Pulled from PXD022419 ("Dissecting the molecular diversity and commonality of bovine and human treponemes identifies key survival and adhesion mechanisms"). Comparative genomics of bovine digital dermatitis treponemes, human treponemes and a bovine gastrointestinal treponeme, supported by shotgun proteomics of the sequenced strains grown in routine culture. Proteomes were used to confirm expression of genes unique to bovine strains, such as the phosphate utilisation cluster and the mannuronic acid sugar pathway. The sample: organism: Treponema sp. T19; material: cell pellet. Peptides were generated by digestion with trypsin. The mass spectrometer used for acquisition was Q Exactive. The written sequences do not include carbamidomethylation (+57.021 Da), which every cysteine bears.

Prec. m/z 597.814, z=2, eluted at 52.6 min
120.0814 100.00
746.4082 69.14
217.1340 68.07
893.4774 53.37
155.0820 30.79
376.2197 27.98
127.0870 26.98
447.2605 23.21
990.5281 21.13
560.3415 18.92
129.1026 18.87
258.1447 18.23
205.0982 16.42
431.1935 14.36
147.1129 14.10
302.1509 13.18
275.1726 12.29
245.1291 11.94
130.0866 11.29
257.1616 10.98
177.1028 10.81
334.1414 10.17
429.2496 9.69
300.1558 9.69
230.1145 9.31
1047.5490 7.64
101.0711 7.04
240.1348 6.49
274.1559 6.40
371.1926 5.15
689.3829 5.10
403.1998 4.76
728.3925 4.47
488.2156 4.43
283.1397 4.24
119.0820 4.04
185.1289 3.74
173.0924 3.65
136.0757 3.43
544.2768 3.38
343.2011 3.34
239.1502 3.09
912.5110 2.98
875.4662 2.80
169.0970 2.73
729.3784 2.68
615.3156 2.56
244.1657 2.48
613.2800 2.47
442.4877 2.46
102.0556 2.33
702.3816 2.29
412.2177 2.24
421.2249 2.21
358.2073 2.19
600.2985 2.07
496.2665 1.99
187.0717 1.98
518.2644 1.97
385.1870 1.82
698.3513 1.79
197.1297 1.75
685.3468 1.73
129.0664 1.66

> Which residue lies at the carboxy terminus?
Lysine, written K.

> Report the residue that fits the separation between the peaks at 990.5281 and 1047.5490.
The gap comes to 57.0209. The residue that fits is glycine (G), residue mass 57.0215.

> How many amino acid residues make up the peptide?
Residues: 11.

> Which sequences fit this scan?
{"FGPFGEIATQK": "99%"}

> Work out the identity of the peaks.
101.0711 immonium Q, 102.0556 immonium E, 120.0814 immonium F, 127.0870 GP-CO internal, 129.1026 y1-H2O, 130.0866 y1-NH3, 147.1129 y1, 155.0820 GP internal, 173.0924 AT internal, 177.1028 a2, 185.1289 IA internal, 187.0717 GE internal, 205.0982 b2, 217.1340 PF-CO internal, 230.1145 TQ internal, 245.1291 PF internal, 257.1616 y2-H2O, 258.1447 y2-NH3, 274.1559 a3, 275.1726 y2, 300.1558 GEI internal, 302.1509 b3, 334.1414 FGE internal, 358.2073 y3-H2O, 371.1926 GEIA internal, 376.2197 y3, 429.2496 y4-H2O, 431.1935 PFGE internal, 447.2605 y4, 544.2768 PFGEI internal, 560.3415 y5, 615.3156 PFGEIA internal, 689.3829 y6, 728.3925 y7-H2O, 729.3784 y7-NH3, 746.4082 y7, 875.4662 y8-H2O, 893.4774 y8, 990.5281 y9, 1047.5490 y10

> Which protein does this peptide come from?
DUF5940 domain-containing protein (HMPREF9195_01244, A0AA87TGM3, Treponema medium), residues 88 to 98.